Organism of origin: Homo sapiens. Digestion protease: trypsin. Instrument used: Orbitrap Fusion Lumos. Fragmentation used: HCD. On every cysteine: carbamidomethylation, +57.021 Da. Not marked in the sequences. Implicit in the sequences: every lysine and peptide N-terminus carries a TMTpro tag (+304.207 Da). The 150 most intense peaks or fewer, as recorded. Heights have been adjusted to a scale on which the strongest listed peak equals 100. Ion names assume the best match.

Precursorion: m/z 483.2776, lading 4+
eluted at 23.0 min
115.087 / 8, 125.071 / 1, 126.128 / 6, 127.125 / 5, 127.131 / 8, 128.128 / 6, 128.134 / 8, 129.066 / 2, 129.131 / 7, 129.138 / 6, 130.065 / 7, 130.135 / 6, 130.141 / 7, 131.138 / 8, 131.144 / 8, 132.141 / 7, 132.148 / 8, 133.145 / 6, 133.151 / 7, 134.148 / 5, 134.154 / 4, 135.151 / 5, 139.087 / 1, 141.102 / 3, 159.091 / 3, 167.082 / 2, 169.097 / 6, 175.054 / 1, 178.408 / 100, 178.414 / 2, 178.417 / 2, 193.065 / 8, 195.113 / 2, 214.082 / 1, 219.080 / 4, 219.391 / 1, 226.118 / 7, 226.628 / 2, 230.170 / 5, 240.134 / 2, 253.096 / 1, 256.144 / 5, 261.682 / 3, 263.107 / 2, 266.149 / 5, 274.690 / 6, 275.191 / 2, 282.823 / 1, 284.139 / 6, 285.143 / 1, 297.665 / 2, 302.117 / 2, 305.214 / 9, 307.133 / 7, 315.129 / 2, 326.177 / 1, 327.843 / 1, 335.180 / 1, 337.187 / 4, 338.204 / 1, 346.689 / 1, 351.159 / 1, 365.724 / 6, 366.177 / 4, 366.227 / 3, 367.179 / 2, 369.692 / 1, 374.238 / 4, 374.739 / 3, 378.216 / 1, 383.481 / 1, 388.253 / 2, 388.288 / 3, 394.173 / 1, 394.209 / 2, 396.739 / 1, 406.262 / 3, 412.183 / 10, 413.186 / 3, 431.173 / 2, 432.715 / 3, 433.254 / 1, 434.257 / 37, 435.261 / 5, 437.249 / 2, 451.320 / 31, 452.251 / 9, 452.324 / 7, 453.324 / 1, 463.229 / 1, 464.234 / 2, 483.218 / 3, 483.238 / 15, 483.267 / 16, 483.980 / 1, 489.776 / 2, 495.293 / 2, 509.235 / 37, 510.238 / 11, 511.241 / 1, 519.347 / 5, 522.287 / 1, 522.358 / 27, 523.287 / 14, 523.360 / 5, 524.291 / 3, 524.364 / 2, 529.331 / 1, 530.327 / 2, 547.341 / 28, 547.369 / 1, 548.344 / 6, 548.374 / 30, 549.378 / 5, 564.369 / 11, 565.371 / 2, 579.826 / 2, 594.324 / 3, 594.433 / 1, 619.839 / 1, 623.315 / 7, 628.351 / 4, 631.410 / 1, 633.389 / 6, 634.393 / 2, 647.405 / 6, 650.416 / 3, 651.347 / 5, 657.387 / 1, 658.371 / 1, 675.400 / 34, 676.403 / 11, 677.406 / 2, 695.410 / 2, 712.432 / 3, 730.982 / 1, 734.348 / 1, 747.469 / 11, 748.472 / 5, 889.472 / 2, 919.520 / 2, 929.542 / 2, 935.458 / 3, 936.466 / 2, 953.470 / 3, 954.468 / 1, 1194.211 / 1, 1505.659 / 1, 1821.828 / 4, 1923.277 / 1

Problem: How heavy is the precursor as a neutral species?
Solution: Taking the proton mass 1.00728 off the m/z and then multiplying by 4 gives 1929.081 Da.

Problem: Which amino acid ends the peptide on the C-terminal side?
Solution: K, lysine.

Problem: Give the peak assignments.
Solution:
- y1 +K, 451.320
- y2 +A, 522.358
- y2^2+, 261.682
- y3 +Q, 650.416
- y4 +P, 747.469
- y4^2+, 374.238
- y6 +GD, 919.520
- y9^2+ +PAA, 579.826
- y10^2+ +P, 628.351
- b1 +E, 434.257
- b2 +L, 547.341
- b3 +Q, 675.400
- y3-NH3, 633.389
- y4-NH3^2+, 365.724
- y10-NH3^2+, 619.839
- b2-H2O, 529.331
- b3-H2O, 657.387
- b3-NH3, 658.371
- a1, 406.262
- a2, 519.347
- a3, 647.405
- int(PAA), 240.134
- int(PPA), 266.149
- int(AAGD), 315.129
- int(PPAA), 337.187
- int(QPPA), 394.209
- int(DPQA), 412.183
- int(PPAAGD), 509.235
- intact tag, 305.214
- reporter, 126.128
- reporter, 127.125
- reporter, 127.131
- reporter, 128.128
- reporter, 128.134
- reporter, 129.131
- reporter, 129.138
- reporter, 130.135
- reporter, 130.141
- reporter, 131.138
- reporter, 131.144
- reporter, 132.141
- reporter, 132.148
- reporter, 133.145
- reporter, 133.151
- reporter, 134.148
- reporter, 134.154
- reporter, 135.151
- y4-NH3^2+ 13C, 366.227
- y4^2+ 13C, 374.739
- int(DPQA) 13C, 413.186
- b1 13C, 435.261
- y1 13C, 452.324
- y1 13C2, 453.324
- int(PPAAGD) 13C, 510.238
- int(PPAAGD) 13C2, 511.241
- y2 13C, 523.360
- y2 13C2, 524.364
- b2 13C, 548.344
- y3-NH3 13C, 634.393
- b3 13C, 676.403
- b3 13C2, 677.406
- y4 13C, 748.472

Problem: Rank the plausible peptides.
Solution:
  ELQPPAAGDPQAK 99%